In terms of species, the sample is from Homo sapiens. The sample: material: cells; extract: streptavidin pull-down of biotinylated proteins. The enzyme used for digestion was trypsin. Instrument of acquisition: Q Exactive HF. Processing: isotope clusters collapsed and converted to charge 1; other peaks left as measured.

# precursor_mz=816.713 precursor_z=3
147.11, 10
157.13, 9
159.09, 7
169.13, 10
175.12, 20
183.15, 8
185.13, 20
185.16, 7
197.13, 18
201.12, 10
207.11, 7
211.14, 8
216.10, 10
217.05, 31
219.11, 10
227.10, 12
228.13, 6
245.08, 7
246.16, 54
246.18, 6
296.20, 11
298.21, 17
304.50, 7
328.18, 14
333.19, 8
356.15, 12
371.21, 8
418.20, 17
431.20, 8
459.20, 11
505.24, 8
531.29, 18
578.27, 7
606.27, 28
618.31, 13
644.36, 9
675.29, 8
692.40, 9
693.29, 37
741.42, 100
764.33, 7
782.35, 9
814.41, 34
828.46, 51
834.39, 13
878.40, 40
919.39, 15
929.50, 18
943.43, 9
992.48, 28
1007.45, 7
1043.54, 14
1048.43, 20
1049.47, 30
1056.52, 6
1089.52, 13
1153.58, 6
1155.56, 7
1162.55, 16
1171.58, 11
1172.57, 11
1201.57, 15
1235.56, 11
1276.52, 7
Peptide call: ASYHFSPEELDENTSPLLGDAR [very strong, 99%]
Formula: C106H158N28O39 | Share of listed intensity explained: 50% | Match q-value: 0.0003 | Organism: Homo sapiens | Order taken from the database: A1-H4, P7-E8, L10-E12, G19-D20
Annotated peaks: 175.12 -> y1, 246.16 -> y2, 418.20 -> y4, 531.29 -> y5, 644.36 -> y6, 741.42 -> y7, 371.21 -> y7^2, 828.46 -> y8, 929.50 -> y9, 1043.54 -> y10, 459.20 -> b4, 606.27 -> b5, 693.29 -> b6, 919.39 -> b8, 1048.43 -> b9, 1155.56 -> y11-17, 675.29 -> b6-18, 1007.45 -> b18-17^2, 431.20 -> a4, 578.27 -> a5, 183.15 -> int PL-28, 211.14 -> int PL, 216.10 -> int NT, 227.10 -> int PE, 245.08 -> int DE, 356.15 -> int PEE